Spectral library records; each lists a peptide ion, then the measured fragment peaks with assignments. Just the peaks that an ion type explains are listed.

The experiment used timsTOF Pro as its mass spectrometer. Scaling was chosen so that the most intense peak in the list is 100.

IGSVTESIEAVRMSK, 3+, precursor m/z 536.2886
```text
(231.095 10) internal TE
(258.146 12) b_3
(365.182 11) y_3
(467.263 15) y_8++
(510.780 16) y_9++
(521.286 42) y_4
(566.793 10) y_10-NH3++
(575.302 36) y_10++
(620.352 13) y_5
(625.824 62) y_11++
(656.332 12) b_7-H2O
(691.393 43) y_6
(718.877 37) y_13++
(738.386 15) y_14-H2O++
(747.384 100) y_14++
(820.433 46) y_7
```
Estimated confidence: 0.99

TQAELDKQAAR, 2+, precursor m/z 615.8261
```text
(230.111 35) b_2
(283.139 21) b_3-H2O
(284.121 10) b_3-NH3
(301.150 25) b_3
(317.193 12) y_3
(401.232 12) y_7++
(429.197 10) internal AELD
(430.195 27) b_4
(445.249 21) y_4
(456.749 28) y_8-H2O++
(465.753 10) y_8++
(501.275 85) y_9++
(543.269 8) b_5
(556.297 24) y_10-H2O++
(556.788 51) y_10-NH3++
(565.304 28) y_10++
(565.801 30) y_10++ 13C
(573.349 100) y_5
(606.816 12) parent-H2O++
(607.320 35) parent-NH3++
(658.311 12) b_6
(688.375 82) y_6
(801.461 63) y_7
(930.496 16) y_8
(1001.534 73) y_9
```
Estimated confidence: 0.99

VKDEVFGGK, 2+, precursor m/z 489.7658
```text
(245.074 17) internal DE
(344.143 11) internal DEV
(408.222 54) y_4
(431.715 23) y_8-NH3++
(440.231 47) y_8++
(454.233 5) b_4-H2O
(472.241 9) b_4
(507.291 9) y_5
(619.307 11) y_6-NH3
(636.335 11) y_6
(751.361 100) y_7
(879.453 27) y_8
```
Estimated confidence: 0.99

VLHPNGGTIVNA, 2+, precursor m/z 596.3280
```text
(286.140 15) y_3-NH3
(303.164 15) y_3
(350.217 40) b_3
(379.699 13) b_8-H2O++
(388.704 5) b_8++
(436.244 11) b_9-H2O++
(445.246 9) b_9++
(447.273 4) b_4
(481.734 3) y_10-NH3++
(494.784 4) b_10++
(540.276 11) internal PNGGTI
(561.312 4) b_5
(587.315 5) parent-H2O++
(647.360 3) a_7
(675.359 18) b_7
(758.394 31) b_8-H2O
(776.403 100) b_8
(861.493 14) a_9
(871.478 19) b_9-H2O
(889.487 76) b_9
(988.554 34) b_10
```
Estimated confidence: 0.99

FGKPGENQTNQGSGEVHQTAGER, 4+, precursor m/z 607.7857
```text
(333.191 11) b_3
(343.167 13) y_3-H2O
(361.183 12) y_3
(365.678 30) b_7++
(399.691 15) y_7++
(415.195 10) y_4-NH3
(432.213 13) y_4
(449.227 13) y_8++
(504.745 12) y_9-H2O++
(526.228 16) internal PGENQ
(533.265 43) y_5
(542.262 23) y_10++
(599.273 18) b_6-NH3
(603.529 33) parent-NH3++++
(603.782 14) parent-NH3++++ 13C
(614.289 100) y_12++
(661.322 63) y_6
(669.315 15) y_13-H2O++
(669.809 39) y_13-NH3++
(678.321 12) y_13++
(699.318 19) y_20+++
(730.356 17) b_7
(735.342 38) y_14++
(785.867 17) y_15++
(798.388 35) y_7
(858.405 19) b_8
(897.448 10) y_8
```
Estimated confidence: 0.99

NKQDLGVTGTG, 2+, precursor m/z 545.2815
```text
(317.145 76) y_4-H2O
(335.156 21) y_4
(371.200 27) b_3
(414.198 19) internal QDLG
(419.725 20) b_8-H2O++
(469.204 25) b_4-NH3
(479.256 18) y_10-H2O++
(486.234 35) b_4
(507.766 20) b_10++
(536.273 53) parent-H2O++
(599.318 31) b_5
(639.310 16) b_6-NH3
(656.336 100) b_6
(701.358 26) y_8-H2O
(727.409 19) a_7
(755.406 82) b_7
(829.408 16) y_9-H2O
(856.456 20) b_8
(913.482 17) b_9
```
Estimated confidence: 0.99